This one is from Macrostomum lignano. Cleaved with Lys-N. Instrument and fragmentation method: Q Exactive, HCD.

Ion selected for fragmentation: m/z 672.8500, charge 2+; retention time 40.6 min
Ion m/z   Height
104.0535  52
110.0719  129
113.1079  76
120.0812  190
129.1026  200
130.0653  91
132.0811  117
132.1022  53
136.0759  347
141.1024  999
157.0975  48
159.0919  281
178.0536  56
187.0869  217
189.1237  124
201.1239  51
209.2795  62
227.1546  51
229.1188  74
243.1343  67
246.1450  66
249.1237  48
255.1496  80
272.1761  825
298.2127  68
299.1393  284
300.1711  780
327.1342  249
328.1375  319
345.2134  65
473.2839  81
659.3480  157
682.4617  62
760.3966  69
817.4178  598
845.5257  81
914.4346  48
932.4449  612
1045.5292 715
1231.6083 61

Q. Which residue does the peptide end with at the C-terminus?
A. Alanine, A.

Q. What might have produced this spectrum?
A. IWIDGTGENLRA
How sure: high

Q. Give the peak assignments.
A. 272.1761: a2, 300.1711: b2, 1045.5292: y10, 932.4449: y9, 817.4178: y8, 159.0919: imm. W, 659.3480: y6, 473.2839: y4, 229.1188: int(ID), 760.3966: y7, 1231.6083: y11, 201.1239: int(ID-CO), 914.4346: y9-H2O

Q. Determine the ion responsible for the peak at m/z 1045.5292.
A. m/z 1045.5292 is y10: the last 10 residues (IDGTGENLRA), charge 1+.

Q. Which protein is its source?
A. Glutamine synthetase (A0A1I8IP23), residues 31 to 42; number of other genes with the same peptide: 4.

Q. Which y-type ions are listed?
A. y4, y6, y7, y8, y9, y10 and y11.